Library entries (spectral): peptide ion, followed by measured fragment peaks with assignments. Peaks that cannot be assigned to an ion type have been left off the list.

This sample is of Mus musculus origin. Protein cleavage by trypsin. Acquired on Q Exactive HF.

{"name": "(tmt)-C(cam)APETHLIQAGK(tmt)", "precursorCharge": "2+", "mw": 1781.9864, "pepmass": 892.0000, "ions": [[110.072, 40, "H immonium"], [133.043, 3, "C(cam) immonium"], [223.156, 3, "internal HL-28"], [230.171, 100, "cleaved tag"], [239.115, 11, "internal TH"], [251.150, 6, "internal HL"], [352.199, 7, "internal THL"], [362.207, 34, "a1"], [376.277, 32, "y1"], [390.202, 73, "b1"], [433.244, 26, "a2"], [433.297, 30, "y2"], [461.239, 44, "b2"], [463.226, 11, "b6^2"], [465.210, 8, "internal PETH"], [504.335, 30, "y3"], [519.766, 7, "b7^2"], [578.296, 13, "internal PETHL"], [614.384, 4, "y4-18"], [615.369, 12, "y4-17"], [632.396, 36, "y4"], [659.340, 6, "a4"], [687.335, 25, "b4"], [691.381, 4, "internal PETHLI"], [745.480, 38, "y5"], [760.386, 11, "a5"], [770.373, 7, "b5-18"], [788.382, 27, "b5"], [858.564, 25, "y6"], [897.444, 16, "a6"], [907.434, 4, "b6-18"], [925.444, 42, "b6"], [995.620, 10, "y7"], [1010.531, 9, "a7"], [1038.528, 22, "b7"], [1096.667, 10, "y8"], [1151.611, 14, "b8"], [1279.667, 3, "b9"], [1322.763, 10, "y10"]]}
Estimated confidence: high, 99%

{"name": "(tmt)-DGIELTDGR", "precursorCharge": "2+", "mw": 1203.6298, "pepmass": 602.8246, "ions": [[102.056, 4, "E immonium"], [112.087, 7, "R-17 immonium"], [143.118, 4, "internal GI-28"], [157.109, 2, "y1-18"], [158.093, 17, "y1-17"], [171.113, 3, "internal GI"], [175.119, 15, "y1"], [189.087, 1, "internal TD-28"], [215.115, 14, "y2-17"], [215.140, 2, "internal LT"], [217.083, 3, "internal TD"], [230.171, 27, "cleaved tag"], [232.141, 100, "y2"], [243.134, 1, "internal IE"], [300.156, 3, "internal GIE"], [330.141, 4, "y3-17"], [345.197, 13, "b1"], [347.168, 2, "y3"], [374.223, 1, "a2"], [402.219, 18, "b2"], [431.189, 2, "y4-17"], [448.216, 1, "y4"], [487.309, 14, "a3"], [515.303, 20, "b3"], [561.300, 8, "y5"], [616.351, 8, "a4"], [644.347, 40, "b4"], [690.341, 4, "y6"], [729.438, 4, "a5"], [757.431, 9, "b5"], [858.479, 2, "b6"], [860.450, 22, "y8"], [955.493, 1, "b7-18"], [973.509, 7, "b7"]]}
Estimated confidence: high, 99%